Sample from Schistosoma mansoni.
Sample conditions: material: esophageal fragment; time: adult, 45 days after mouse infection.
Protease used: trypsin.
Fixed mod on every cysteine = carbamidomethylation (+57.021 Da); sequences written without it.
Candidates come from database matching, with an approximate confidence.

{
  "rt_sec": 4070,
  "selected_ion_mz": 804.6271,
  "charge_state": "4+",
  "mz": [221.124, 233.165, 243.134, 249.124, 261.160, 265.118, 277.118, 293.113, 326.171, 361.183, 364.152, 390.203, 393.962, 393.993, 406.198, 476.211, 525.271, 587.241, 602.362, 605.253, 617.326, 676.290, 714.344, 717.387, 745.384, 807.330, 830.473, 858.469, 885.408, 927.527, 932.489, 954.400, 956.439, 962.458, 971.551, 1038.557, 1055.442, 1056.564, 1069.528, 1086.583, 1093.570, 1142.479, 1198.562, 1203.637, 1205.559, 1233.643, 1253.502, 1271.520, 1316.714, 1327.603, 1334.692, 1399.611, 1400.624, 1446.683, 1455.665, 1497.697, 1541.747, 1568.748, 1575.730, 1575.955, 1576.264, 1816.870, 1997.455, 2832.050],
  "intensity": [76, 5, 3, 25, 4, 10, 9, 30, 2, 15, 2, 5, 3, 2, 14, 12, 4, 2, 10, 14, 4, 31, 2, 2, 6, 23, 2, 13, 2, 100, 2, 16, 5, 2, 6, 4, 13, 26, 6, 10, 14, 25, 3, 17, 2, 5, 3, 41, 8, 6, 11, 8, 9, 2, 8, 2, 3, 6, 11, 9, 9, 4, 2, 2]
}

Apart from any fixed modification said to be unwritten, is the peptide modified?
Modifications to report: none.

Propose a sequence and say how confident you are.
TFADEERINQLEEQLKESTFMAEDADR
Conf.: 99%

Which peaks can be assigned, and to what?
m/z 361.183: y3
m/z 476.211: y4
m/z 605.253: y5
m/z 676.290: y6
m/z 807.330: y7
m/z 954.400: y8
m/z 1055.442: y9
m/z 1142.479: y10
m/z 1271.520: y11
m/z 1399.611: y12
m/z 885.408: y15^2
m/z 249.124: b2
m/z 962.458: b8
m/z 1446.683: b12
m/z 1575.730: b13
m/z 1816.870: b15
m/z 587.241: y5-H2O
m/z 1253.502: y11-H2O
m/z 1400.624: y12+i

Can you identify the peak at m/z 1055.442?
That peak, m/z 1055.442, is y9: the last 9 residues (TFMAEDADR), charge 1+.

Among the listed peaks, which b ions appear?
b2, b8, b12, b13 and b15.